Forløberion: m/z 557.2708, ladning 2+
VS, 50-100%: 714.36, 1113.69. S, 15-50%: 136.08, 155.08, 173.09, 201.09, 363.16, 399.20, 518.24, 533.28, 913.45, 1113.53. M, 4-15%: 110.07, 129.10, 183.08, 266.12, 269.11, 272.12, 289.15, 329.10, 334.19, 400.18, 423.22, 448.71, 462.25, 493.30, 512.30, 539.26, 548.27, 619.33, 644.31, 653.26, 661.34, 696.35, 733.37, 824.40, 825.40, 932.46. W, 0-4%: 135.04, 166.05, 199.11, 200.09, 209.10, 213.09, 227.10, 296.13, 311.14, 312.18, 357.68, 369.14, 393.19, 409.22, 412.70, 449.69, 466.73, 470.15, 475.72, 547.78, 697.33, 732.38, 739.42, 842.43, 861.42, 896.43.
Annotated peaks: [(518.24, "y(4)"), (714.36, "y(6)"), (357.68, "y(6)++"), (913.45, "y(8)"), (201.09, "b(2)"), (272.12, "b(3)"), (400.18, "b(4)"), (861.42, "b(8)"), (932.46, "b(9)"), (466.73, "b(9)++"), (363.16, "y(3)-H2O"), (697.33, "y(6)-NH3"), (825.40, "y(7)-NH3"), (896.43, "y(8)-NH3"), (183.08, "b(2)-H2O"), (173.09, "a(2)"), (548.27, "parent-H2O++"), (1113.53, "parent"), (266.12, "int HQ"), (334.19, "int PVH"), (462.25, "int QPVH"), (533.28, "int PVHQA"), (110.07, "immonium H"), (136.08, "immonium Y")]
Hits:
1) AEAQPVHQAY: 99%
Modified residues: none
Precursor error: +1.8 ppm
Source protein: Zinc finger protein 148 (ZNF148, Q9UQR1)

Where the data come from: Organism: Homo sapiens. Experimental condition: material: primary tumor tissue (sigmoid colon); clinical group: colon adenocarcinoma; extract: HLA class I peptides (W6/32 immunoprecipitation). Digestion protocol: none (no protease). The spectra were recorded on Orbitrap Ascend.